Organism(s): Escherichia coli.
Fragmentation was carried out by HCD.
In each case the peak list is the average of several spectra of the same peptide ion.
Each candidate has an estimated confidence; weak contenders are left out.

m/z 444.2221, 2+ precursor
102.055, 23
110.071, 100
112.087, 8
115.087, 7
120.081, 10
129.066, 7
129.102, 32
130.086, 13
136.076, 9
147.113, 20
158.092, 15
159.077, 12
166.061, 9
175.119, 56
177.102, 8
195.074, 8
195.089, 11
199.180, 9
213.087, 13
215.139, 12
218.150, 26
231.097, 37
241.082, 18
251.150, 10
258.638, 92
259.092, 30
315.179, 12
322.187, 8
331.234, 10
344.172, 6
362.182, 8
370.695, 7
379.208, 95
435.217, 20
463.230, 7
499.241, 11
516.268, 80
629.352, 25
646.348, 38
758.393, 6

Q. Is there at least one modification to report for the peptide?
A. Negative.

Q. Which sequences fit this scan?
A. EEIHGFR
Confidence in the match: firm

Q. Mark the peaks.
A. 102.06 a1 | 110.07 imm(H) | 112.09 imm(R-NH3) | 120.08 imm(F) | 158.09 y1-NH3 | 175.12 y1 | 195.09 HG internal | 231.10 a2 | 241.08 b2-H2O | 251.15 IH internal | 258.64 y4²⁺ | 259.09 b2 | 315.18 y5²⁺ | 322.19 y2 | 362.18 y3-NH3 | 370.70 y6-H2O²⁺ | 379.21 y3 | 435.22 prec-H2O²⁺ | 499.24 y4-NH3 | 516.27 y4 | 629.35 y5 | 758.39 y6

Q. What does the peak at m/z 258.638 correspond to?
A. The identity of the m/z 258.638 peak is y4²⁺: the last 4 residues (HGFR), charge 2+.

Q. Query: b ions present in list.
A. b2.